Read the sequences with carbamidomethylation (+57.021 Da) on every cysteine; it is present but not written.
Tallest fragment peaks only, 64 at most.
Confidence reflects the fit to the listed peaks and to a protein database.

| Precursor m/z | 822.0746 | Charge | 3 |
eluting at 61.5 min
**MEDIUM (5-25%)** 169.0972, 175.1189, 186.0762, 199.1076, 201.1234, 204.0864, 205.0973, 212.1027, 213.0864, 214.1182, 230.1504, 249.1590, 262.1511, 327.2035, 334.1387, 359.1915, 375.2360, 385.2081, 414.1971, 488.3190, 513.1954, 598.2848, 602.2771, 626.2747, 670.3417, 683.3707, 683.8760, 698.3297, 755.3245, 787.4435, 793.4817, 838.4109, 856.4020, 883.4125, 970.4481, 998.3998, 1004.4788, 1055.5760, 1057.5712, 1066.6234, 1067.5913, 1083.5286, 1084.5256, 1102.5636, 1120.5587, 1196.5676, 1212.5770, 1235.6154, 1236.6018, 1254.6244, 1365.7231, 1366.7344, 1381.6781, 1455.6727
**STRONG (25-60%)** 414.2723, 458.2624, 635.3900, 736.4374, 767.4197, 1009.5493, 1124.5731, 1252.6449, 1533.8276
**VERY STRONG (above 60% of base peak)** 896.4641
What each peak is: 175.1189: y1, 201.1234: int IS, 213.0864: int PD, 230.1504: b2, 262.1511: y2, 359.1915: b3, 375.2360: y3, 414.1971: int GENL, 458.2624: b4, 488.3190: y4, 513.1954: int PDGEN, 598.2848: b11-NH3++, 626.2747: int PDGENL, 635.3900: y5, 670.3417: b6, 736.4374: y6, 856.4020: b8, 896.4641: y7, 970.4481: b9, 1009.5493: y8, 1083.5286: b10, 1084.5256: b10 M+1, 1124.5731: y9, 1212.5770: b11, 1235.6154: y10-NH3, 1252.6449: y10, 1381.6781: y11, 1455.6727: b13
Match: TKEVPDGENLEQDLCTFLISR
Match probability: 99%
Precursor mass error: +2.8 ppm
Protein match: Phosphatidylinositol 3-kinase catalytic subunit type 3 (PIK3C3, Q8NEB9)

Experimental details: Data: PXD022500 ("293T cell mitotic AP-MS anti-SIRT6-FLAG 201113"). This sample is of Homo sapiens origin. Paclitaxel-arrested 293T cells lysed, anti-FLAG immunoprecipitation, SDS-PAGE, in-gel tryptic digestion; nano-LC C18 120 min gradient, Q Exactive HF-X DDA, ion trap CID MS/MS; Sequest HT/Proteome Discoverer and SAINT scoring. The sample: strain: HEK293T; material: cells; treatment: paclitaxel (mitotic arrest); time: mitosis; medium: DMEM with 10% fetal bovine serum; extract: anti-FLAG immunoprecipitation, in-gel digest. Proteins were digested with trypsin. Precursors were fragmented using HCD.